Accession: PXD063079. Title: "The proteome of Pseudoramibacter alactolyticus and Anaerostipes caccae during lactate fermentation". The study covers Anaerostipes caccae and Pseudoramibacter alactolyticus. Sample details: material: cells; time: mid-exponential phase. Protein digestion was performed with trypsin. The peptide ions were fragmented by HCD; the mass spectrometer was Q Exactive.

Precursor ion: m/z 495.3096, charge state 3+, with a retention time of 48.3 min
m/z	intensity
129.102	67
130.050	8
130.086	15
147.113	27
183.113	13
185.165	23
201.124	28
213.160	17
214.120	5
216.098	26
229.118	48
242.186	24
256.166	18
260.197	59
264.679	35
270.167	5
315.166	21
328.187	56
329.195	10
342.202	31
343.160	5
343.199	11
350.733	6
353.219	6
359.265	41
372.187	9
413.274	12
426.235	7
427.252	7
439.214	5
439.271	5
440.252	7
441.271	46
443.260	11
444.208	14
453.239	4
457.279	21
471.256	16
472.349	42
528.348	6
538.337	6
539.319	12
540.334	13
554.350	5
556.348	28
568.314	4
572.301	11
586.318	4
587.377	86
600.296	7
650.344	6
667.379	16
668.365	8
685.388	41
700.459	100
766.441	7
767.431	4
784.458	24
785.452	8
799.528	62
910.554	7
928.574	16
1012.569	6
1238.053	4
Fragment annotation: y1-H2O (129.102); y1-NH3 (130.086); y1 (147.113); internal VL-CO (185.165); internal VE-CO (201.124); internal VL (213.160); internal NV (214.120); internal TN (216.098); internal VE (229.118); b2 (242.186); y2 (260.197); b5-NH3²⁺ (270.167); internal TNV (315.166); internal VEV (328.187); internal EVL (342.202); internal NVE (343.160); b6²⁺ (343.199); y6²⁺ (350.733); y3 (359.265); b4-H2O (439.271); b4-NH3 (440.252); internal VEVL (441.271); internal KTNV (443.260); internal TNVE (444.208); b4 (457.279); y4 (472.349); a5 (528.348); b5-H2O (538.337); b5-NH3 (539.319); b5 (556.348); y5 (587.377); b6-H2O (667.379); b6-NH3 (668.365); b6 (685.388); y6 (700.459); b7-H2O (766.441); b7-NH3 (767.431); b7 (784.458); y7 (799.528); y8-H2O (910.554); y8 (928.574); b9 (1012.569)
Peptide call: LKTNVEVLDIVLK
Match probability: 99%
Close rivals: none in contention
Chemical formula: C68H122N16O20; Monoisotopic mass: 1482.9021 Da; Explained intensity: 84%; Backbone bonds with an ion: 10 of 12; From protein: Electron transfer flavoprotein FAD-binding domain protein (etfA, B0MCR0); Position in protein: 255-267; Organism: Anaerostipes caccae; Observed mass: 1482.907 Da; Stretches of unproven order: L1-K2, T3-N4